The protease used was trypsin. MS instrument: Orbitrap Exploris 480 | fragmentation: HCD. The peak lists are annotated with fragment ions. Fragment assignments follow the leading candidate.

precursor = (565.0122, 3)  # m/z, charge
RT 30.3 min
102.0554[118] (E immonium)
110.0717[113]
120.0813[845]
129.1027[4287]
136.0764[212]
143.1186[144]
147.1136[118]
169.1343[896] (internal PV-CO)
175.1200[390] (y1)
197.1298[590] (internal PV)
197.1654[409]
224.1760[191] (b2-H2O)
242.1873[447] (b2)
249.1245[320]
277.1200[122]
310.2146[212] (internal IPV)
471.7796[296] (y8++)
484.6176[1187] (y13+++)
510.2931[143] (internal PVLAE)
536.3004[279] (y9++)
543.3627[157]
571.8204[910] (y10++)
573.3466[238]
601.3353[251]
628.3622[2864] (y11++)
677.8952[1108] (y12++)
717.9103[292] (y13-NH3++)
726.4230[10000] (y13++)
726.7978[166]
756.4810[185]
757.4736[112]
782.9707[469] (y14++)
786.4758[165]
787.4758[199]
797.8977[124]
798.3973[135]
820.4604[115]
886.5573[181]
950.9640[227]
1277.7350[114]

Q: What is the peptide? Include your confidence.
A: KIPVLAEAQEVIARR
Estimated confidence: high, 99%